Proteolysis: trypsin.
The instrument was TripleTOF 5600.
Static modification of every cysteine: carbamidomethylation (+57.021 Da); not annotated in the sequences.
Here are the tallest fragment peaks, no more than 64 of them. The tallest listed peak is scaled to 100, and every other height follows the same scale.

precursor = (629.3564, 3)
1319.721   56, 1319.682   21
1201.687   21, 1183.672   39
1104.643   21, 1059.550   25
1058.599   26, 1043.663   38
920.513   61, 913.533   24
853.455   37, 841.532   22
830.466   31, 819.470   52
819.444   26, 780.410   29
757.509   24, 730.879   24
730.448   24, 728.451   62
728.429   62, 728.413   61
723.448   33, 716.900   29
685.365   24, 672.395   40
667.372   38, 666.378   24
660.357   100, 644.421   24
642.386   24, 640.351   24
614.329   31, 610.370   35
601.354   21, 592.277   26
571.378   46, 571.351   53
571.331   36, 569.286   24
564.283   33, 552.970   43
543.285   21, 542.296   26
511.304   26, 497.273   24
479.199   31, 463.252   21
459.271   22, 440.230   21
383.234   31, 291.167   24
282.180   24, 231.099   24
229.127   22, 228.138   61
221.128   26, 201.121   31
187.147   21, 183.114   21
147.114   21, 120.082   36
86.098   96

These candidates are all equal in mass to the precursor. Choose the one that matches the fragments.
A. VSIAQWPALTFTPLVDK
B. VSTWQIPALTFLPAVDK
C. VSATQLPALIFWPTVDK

VSIAQWPALTFTPLVDK, candidate A. The b and y ions that match come to 10 for A, 2 for B and 1 for C.

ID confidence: 99%
Marked peaks: immonium L/I 86.10; immonium F 120.08; y1 147.11; b3-H2O 282.18; internal PALT 383.23; y5 571.35; y11^2 601.35; b6-H2O 667.37; y6 672.40; b6 685.37; y7 819.47; b8 853.46; y8 920.51; y10 1104.64; y11-H2O 1183.67; y11 1201.69